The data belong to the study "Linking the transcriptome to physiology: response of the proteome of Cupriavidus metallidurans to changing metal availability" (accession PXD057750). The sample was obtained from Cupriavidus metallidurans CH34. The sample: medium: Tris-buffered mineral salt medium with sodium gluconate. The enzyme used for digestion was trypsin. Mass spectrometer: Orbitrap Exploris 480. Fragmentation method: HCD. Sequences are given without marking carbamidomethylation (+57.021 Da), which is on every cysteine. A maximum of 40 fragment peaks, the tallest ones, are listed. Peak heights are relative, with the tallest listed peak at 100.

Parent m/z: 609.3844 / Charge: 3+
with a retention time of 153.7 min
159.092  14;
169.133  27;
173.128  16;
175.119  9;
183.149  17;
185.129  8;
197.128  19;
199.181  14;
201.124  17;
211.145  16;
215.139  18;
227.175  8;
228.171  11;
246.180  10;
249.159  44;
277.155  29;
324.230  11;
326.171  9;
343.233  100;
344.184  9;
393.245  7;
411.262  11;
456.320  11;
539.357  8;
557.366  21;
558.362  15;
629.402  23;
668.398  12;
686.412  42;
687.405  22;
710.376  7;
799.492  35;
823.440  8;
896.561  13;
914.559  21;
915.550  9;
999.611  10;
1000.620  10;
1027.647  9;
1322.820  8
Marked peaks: 169.133 internal PV-CO; 173.128 internal LS-CO; 183.149 internal PL-CO; 197.128 internal PV; 199.181 internal LL-CO; 201.124 internal LS; 211.145 internal PL; 215.139 internal TL; 227.175 internal LL; 228.171 y2-H2O+; 246.180 y2+; 249.159 a2+; 277.155 b2+; 324.230 internal PLL; 326.171 internal IET-H2O; 343.233 y3+; 344.184 internal IET; 411.262 internal PLLS; 456.320 y4+; 539.357 y5-H2O+; 557.366 y5+; 668.398 y6-H2O+; 686.412 y6+; 799.492 y7+; 896.561 b8-H2O+; 914.559 b8+; 999.611 y9+; 1000.620 y9+ iso1; 1027.647 b9+; 1322.820 y12+
Possible identities:
1. IYVKPLLSLIETLPVK, probability 99%
Elemental formula: C89H152N18O22
Share of listed intensity explained: 83%
Cleavages seen: 10 of 15
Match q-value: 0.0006
From protein: Phosphoribosylformylglycinamidine cyclo-ligase (purM, Q1LJ92)
Location: 232-247
Taxon: Cupriavidus metallidurans
Neutral mass: 1825.131 Da
Order taken from the database: I1-Y2, V3-K4, P5-L7, V15-K16